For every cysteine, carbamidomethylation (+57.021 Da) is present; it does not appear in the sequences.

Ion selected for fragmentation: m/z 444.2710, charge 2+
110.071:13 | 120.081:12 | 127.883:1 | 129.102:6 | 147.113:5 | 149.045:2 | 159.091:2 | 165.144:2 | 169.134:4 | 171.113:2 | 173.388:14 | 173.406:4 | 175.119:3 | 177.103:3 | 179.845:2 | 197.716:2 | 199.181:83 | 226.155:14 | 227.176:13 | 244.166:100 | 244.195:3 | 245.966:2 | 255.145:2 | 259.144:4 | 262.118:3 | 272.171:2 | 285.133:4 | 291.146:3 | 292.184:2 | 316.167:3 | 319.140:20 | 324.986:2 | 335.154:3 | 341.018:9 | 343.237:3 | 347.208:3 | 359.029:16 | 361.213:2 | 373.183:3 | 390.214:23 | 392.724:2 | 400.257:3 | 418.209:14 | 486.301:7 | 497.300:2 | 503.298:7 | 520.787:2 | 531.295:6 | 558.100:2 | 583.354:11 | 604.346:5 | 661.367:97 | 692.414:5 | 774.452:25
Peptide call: LLGGFGVPK
Estimated confidence: 0.99
Molecular formula: C43H70N10O10
Explained intensity: 67%
Cleavages seen: 7 of 8
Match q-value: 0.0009
Taxon: Ferrimicrobium acidiphilum
Fragment annotation: 147.11 (y1); 244.17 (y2); 343.24 (y3); 400.26 (y4); 604.35 (y6); 661.37 (y7); 774.45 (y8); 227.18 (b2); 129.10 (y1-H2O); 226.16 (y2-H2O); 199.18 (a2); 171.11 (int(LG)); 262.12 (int(GGF)); 319.14 (int(GGFG)); 120.08 (Imm-F)

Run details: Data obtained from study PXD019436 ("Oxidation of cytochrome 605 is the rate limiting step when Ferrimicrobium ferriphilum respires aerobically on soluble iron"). The sample analysed here came from Ferrimicrobium acidiphilum DSM 19497. Sample details: run type: fraction series; strain: DSM 19497; material: cells; fraction: basic reverse phase fraction 03. The protein sample was treated with trypsin for digestion. Instrument: Orbitrap Fusion, HCD.